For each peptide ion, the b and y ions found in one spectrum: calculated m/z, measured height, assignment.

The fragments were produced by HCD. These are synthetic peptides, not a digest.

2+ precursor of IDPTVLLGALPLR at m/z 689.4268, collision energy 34
175.119 14 y1
229.118 10 b2
288.203 2 y2
326.171 1 b3
385.256 17 y3
427.219 2 b4
498.340 10 y4
526.287 13 b5
569.377 13 y5
575.371 4 y11^2
626.398 100 y6
639.371 8 b6
739.482 66 y7
752.455 2 b7
852.567 79 y8
951.635 31 y9
1052.683 18 y10
1149.735 18 y11
1264.762 2 y12

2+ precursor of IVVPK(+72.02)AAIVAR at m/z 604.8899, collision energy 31
175.119 15 y1
213.160 86 b2
246.156 4 y2
312.228 8 b3
345.224 3 y3
400.753 2 y7^2
449.279 100 y8^2
458.309 1 y4
482.315 1 b9^2
498.814 16 y9^2
529.346 8 y5
600.383 13 y6
609.397 1 b5
680.434 1 b6
800.499 11 y7
864.555 1 b8
897.552 89 y8
996.620 14 y9
1095.688 1 y10

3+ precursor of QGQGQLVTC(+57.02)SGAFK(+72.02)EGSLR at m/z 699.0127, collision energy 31
175.119 74 y1
186.087 21 b2
288.203 70 y2
314.146 16 b3
371.167 17 b4
375.235 15 y3
381.211 10 y6^2
432.257 58 y4
454.745 22 y7^2
490.264 7 y8^2
499.226 33 b5
518.775 2 y9^2
561.299 100 y5
612.310 28 b6
642.306 1 y11^2
711.378 22 b7
761.415 65 y6
812.426 8 b8
862.935 1 y15^2
908.484 78 y7
960.960 1 b18^2
979.521 15 y8
1036.542 39 y9
1116.510 1 b11
1123.574 42 y10

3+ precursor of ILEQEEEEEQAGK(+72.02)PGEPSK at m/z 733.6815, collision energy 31
147.113 43 y1
227.175 17 b2
234.145 16 y2
307.661 19 y6^2
331.198 80 y3
356.218 5 b3
407.719 1 y7^2
460.240 4 y4
484.277 1 b4
517.262 3 y5
614.314 100 y6
742.362 9 b6
814.430 5 y7
841.891 3 b14^2
871.404 9 b7
871.452 15 y8
922.413 5 y16^2
942.489 10 y9
1000.447 5 b8
1070.548 2 y10
1129.490 1 b9
1257.548 1 b10
1385.607 2 b12

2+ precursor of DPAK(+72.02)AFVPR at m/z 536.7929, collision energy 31
175.119 17 y1
213.087 34 b2
272.172 63 y2
284.124 25 b3
371.240 16 y3
395.235 1 y6^2
430.753 2 y7^2
479.279 24 y8^2
484.240 23 b4
518.309 39 y4
555.277 12 b5
589.346 100 y5
702.346 7 b6
789.462 47 y6
801.414 3 b7
860.499 61 y7

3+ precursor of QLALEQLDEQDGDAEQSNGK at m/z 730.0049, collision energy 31
147.113 100 y1
204.134 31 y2
242.150 55 b2
313.187 40 b3
318.177 35 y3
405.209 53 y4
424.691 2 y8^2
426.271 30 b4
533.268 62 y5
555.314 29 b5
662.310 36 y6
683.372 45 b6
733.348 34 y7
796.456 45 b7
848.374 36 y8
905.396 53 y9
911.483 48 b8
1020.423 45 y10
1030.474 4 y19^2
1040.526 31 b9
1148.481 16 y11
1168.584 9 b10
1283.611 1 b11
1392.551 3 y13
1505.635 5 y14

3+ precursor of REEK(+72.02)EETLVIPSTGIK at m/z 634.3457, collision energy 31
147.113 69 y1
159.113 10 y3^2
260.197 21 y2
301.679 8 y6^2
308.158 10 b4^2
317.218 18 y3
415.194 13 b3
418.266 22 y4
464.297 3 y9^2
487.725 20 b7^2
505.298 5 y5
544.267 18 b8^2
602.351 100 y6
615.310 15 b4
650.343 16 b10^2
715.435 25 y7
808.443 3 y14^2
814.503 23 y8
873.395 3 b6
927.587 6 y9
974.443 26 b7
1087.527 29 b8
1157.678 3 y11
1186.595 21 b9
1299.679 21 b10

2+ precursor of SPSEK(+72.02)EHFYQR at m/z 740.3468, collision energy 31
175.119 100 y1
185.092 98 b2
272.124 29 b3
303.178 23 y2
375.688 13 y5^2
401.167 20 b4
440.209 8 y6^2
466.241 60 y3
540.267 44 y7^2
589.262 4 b9^2
601.283 33 b5
604.788 40 y8^2
613.309 78 y4
648.304 92 y9^2
653.291 12 b10^2
696.831 88 y10^2
730.325 11 b6
750.368 98 y5
867.384 20 b7
879.411 96 y6
1014.453 26 b8
1079.527 57 y7
1177.516 3 b9
1208.569 29 y8
1295.601 43 y9
1305.575 2 b10

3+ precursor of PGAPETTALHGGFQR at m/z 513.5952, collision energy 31
155.081 100 b2
175.119 22 y1
226.119 59 b3
282.648 1 y5^2
303.178 6 y2
323.171 2 b4
351.178 33 y6^2
407.720 6 y7^2
443.238 6 y8^2
450.246 2 y3
452.214 3 b5
488.248 3 b10^2
493.762 10 y9^2
507.267 13 y4
516.759 1 b11^2
544.286 25 y10^2
553.262 4 b6
564.289 67 y5
608.807 9 y11^2
618.804 1 b13^2
654.309 3 b7
657.333 85 y12^2
682.833 1 b14^2
692.852 10 y13^2
701.348 55 y6
721.363 21 y14^2
725.346 6 b8
814.432 23 y7
838.430 3 b9
885.469 16 y8
986.517 12 y9
1087.564 15 y10
1216.607 5 y11
1313.660 1 y12

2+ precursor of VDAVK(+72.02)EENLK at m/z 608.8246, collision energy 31
147.113 61 y1
215.103 100 b2
260.197 14 y2
286.140 85 b3
374.240 23 y3
385.208 3 b4
416.724 3 y6^2
466.258 45 y7^2
479.230 4 b8^2
501.777 4 y8^2
503.282 12 y4
559.290 10 y9^2
585.324 7 b5
632.325 44 y5
832.441 69 y6
931.509 16 y7
1002.547 35 y8
1117.573 10 y9

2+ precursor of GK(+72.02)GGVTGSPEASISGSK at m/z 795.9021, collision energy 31
147.113 50 y1
234.145 4 y2
258.145 90 b2
291.166 11 y3
315.166 47 b3
372.188 59 b4
378.198 30 y4
471.256 24 b5
481.743 11 y10^2
491.282 1 y5
572.304 1 b6
578.314 11 y6
649.352 19 y7
722.849 14 b16^2
767.391 11 y16^2
875.447 75 y9
962.479 46 y10
1019.500 62 y11
1120.548 100 y12
1219.616 18 y13
1276.638 27 y14
1333.659 33 y15